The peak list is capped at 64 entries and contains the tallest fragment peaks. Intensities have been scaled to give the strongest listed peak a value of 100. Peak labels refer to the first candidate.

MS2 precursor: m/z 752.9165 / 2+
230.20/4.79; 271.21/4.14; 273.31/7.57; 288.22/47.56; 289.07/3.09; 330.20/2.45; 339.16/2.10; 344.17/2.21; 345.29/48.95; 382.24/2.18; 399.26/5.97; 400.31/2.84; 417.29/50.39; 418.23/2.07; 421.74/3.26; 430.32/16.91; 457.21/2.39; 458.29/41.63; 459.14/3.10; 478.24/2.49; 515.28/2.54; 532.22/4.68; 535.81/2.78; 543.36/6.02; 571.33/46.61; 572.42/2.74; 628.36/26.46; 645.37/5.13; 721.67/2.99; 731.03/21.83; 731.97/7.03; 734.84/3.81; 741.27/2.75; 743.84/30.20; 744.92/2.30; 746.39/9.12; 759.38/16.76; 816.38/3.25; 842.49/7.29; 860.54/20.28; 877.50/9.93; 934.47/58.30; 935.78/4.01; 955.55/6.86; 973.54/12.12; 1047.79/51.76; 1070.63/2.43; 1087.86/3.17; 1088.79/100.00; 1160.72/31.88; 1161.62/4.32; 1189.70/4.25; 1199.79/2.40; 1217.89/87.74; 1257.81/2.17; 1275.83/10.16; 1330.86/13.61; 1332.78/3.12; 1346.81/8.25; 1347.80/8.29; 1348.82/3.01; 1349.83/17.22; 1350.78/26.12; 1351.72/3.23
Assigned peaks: {"b8": 1088.79, "b9": 1217.89, "y8": 934.47, "y9": 1047.79, "y3": 417.29, "b1": 345.29, "y2": 288.22, "b3": 571.33, "b2": 458.29, "y10": 1160.72, "p-18^2+": 743.84, "b4": 628.36, "b6": 860.54, "a2": 430.32, "b5": 759.38, "b10": 1330.86, "b7": 973.54, "y7": 877.50, "y6": 746.39, "b6-18": 842.49, "b7-18": 955.55, "a3": 543.36, "y3-18": 399.26, "y5": 645.37, "y4": 532.22, "y10 iso1": 1161.62, "a9": 1189.70, "y2-17": 271.21, "b2 iso1": 459.14, "b3 iso1": 572.42, "b8-18": 1070.63, "b9-18": 1199.79, "y3 iso1": 418.23}
Shortlist: {"[+229.1629]-DIIGMTLDEIR": 0.99}
Modifications: a TMT 6/10/11-plex tag on the N-terminus; Elemental formula: C62[13C]4H114N15[15N]O21S; Monoisotopic mass: 1503.8170 Da; Error: +1.0 ppm; Share of listed intensity explained: 82%; Bonds covered: 10 of 10; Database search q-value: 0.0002; Protein's organism: Paratrimastix pyriformis; Residues whose order the peaks leave open: none

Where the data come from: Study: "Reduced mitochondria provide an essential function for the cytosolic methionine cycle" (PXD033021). The sample under study is from Paratrimastix pyriformis. Recorded for this sample: material: cells; tmt channels: differential centrifugation subcellular fractions (LOPIT). The digestion used trypsin. These are CID spectra acquired on Orbitrap Fusion. Fragments were measured at unit resolution, so match them within 0.5 m/z.